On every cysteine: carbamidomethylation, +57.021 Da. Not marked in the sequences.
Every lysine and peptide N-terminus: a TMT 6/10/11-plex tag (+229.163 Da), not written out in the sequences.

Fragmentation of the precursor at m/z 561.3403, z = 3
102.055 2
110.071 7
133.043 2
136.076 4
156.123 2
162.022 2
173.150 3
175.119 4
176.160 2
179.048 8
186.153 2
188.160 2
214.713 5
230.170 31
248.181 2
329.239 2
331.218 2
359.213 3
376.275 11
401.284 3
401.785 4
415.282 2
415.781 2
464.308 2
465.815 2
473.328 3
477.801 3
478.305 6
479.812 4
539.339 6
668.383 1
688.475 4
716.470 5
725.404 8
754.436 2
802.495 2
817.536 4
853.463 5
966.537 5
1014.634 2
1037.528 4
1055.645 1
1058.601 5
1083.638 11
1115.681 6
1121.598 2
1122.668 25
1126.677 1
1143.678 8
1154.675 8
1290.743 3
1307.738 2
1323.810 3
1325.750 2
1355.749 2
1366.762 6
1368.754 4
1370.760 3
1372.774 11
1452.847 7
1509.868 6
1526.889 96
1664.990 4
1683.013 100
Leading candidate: EKIQGEYK
Reliability: probable
Elemental formula: C68[13C]12H131N14[15N]3O21 | Calculated mass: 1681.0019 Da | Mass error: -1.7 ppm | Matched intensity: 22% | Bonds covered: 7 of 7 | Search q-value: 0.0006 | Protein: ATP-dependent RNA helicase A (DHX9, Q08211) | Location: 192-199 | Taxon: Homo sapiens | Measured neutral mass: 1680.999 Da | Order taken from the database: none
Fragment annotation:
230.170 whole tag
376.275 y1
1143.678 b6
725.404 y4
539.339 y2
1115.681 a6
716.470 b2
966.537 y6
853.463 y5
688.475 a2
136.076 imm. Y
359.213 b1
1323.810 y7
102.055 imm. E
1014.634 b5
331.218 a1
415.282 b3^2
668.383 y3

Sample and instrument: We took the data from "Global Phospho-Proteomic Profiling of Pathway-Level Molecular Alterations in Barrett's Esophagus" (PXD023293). The sample was obtained from Homo sapiens. Conditions of this sample: material: esophageal biopsy; multiplexed: Barrett's esophagus, paired adjacent normal and non-Barrett's control biopsies. Enzymatic digestion was performed using trypsin. Instrument for these spectra: Q Exactive HF-X. Note that fragments of known charge are reported as if singly charged.